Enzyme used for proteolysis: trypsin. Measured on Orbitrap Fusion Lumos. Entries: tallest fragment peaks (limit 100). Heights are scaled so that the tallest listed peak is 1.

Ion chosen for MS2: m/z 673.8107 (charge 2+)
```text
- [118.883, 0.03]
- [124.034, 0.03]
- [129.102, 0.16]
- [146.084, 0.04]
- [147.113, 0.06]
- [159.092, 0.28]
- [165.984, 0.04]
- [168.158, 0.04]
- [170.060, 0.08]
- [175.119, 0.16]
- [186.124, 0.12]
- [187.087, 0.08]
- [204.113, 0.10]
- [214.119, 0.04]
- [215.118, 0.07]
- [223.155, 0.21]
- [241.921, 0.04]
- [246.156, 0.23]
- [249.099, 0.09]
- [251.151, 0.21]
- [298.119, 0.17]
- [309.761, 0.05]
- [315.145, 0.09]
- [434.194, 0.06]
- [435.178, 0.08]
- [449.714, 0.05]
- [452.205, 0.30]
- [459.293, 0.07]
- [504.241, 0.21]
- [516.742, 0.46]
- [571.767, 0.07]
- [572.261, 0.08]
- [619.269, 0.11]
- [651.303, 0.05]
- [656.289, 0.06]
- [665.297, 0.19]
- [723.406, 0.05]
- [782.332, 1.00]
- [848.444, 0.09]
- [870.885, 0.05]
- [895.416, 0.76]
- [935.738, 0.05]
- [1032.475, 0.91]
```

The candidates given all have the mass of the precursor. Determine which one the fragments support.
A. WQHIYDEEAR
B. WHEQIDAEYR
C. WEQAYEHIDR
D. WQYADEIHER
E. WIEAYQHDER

Result: A, WQHIYDEEAR.

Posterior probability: 0.99
Matched peaks: y1 175.119, y2 246.156, y4 504.241, y5 619.269, y6 782.332, y7 895.416, y8 1032.475, y8++ 516.742, b2 315.145, b3 452.205, y9-H2O++ 571.767, y9-NH3++ 572.261, b2-NH3 298.119, b3-H2O 434.194, b3-NH3 435.178, precursor-NH3++ 665.297, int HI-CO 223.155, int HI 251.151, W immonium 159.092